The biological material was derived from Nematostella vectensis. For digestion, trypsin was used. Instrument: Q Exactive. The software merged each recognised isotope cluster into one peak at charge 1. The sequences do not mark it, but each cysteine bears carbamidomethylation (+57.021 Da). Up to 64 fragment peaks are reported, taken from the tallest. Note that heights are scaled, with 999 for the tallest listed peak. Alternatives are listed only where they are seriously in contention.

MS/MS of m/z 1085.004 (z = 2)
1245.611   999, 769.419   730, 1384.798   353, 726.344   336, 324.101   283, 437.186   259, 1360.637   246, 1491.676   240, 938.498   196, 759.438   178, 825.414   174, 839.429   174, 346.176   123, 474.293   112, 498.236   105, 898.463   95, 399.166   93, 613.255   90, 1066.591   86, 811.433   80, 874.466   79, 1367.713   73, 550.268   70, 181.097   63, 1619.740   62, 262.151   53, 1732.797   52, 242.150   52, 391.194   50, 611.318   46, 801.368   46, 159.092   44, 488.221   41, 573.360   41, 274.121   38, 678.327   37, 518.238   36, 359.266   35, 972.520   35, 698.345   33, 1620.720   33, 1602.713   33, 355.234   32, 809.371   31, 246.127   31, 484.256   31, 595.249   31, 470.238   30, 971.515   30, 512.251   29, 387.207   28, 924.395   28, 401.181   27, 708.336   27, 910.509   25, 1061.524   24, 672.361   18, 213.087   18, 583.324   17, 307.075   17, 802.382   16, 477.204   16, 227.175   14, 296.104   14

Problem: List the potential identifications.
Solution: YCILQMDPSYEPPALESR
ID confidence: 0.99

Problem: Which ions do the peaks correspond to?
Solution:
213.09,int. DP
227.18,int. IL
242.15,int. LQ
246.13,int. CI-CO
262.15,y2
274.12,int. CI
296.10,a2
324.10,b2
355.23,int. ILQ
387.21,int. CIL
391.19,y3
437.19,b3
550.27,b4
672.36,y6
678.33,b5
769.42,y7
801.37,y14-H2O++
809.37,b6
898.46,y8
924.40,b7
1061.52,y9
1245.61,y11
1360.64,y12
1491.68,y13
1602.71,y14-NH3
1619.74,y14